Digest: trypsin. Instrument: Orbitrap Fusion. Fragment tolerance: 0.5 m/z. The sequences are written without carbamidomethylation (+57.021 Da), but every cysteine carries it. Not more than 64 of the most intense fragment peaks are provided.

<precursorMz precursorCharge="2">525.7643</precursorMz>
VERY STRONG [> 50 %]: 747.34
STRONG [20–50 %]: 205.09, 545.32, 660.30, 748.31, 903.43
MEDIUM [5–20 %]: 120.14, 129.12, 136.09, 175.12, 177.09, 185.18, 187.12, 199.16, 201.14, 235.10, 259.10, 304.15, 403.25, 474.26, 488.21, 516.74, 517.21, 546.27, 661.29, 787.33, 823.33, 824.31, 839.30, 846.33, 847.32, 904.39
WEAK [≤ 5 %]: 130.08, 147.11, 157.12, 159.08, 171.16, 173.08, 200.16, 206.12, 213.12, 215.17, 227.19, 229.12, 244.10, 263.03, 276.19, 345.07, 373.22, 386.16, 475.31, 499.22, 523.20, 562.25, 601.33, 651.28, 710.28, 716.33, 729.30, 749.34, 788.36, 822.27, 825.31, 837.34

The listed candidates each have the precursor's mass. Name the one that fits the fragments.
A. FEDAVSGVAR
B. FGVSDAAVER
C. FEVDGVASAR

B
Matched b and y ions per candidate: 4 for A, 10 for B and 2 for C.

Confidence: firm, 99%
Interpreted peaks: 157.12 -> y1-H2O+ | 175.12 -> y1+ | 177.09 -> a2+ | 187.12 -> b2-H2O+ | 205.09 -> b2+ | 276.19 -> a3+ | 304.15 -> y2+ or b3+ | 373.22 -> b4-H2O+ | 386.16 -> y3-NH3+ | 403.25 -> y3+ | 474.26 -> y4+ | 475.31 -> y4+ iso1 | 488.21 -> b5-H2O+ | 545.32 -> y5+ | 546.27 -> y5+ iso1 | 660.30 -> y6+ | 661.29 -> y6+ iso1 | 747.34 -> y7+ | 748.31 -> y7+ iso1 | 846.33 -> y8+ | 847.32 -> y8+ iso1 | 903.43 -> y9+ | 904.39 -> y9+ iso1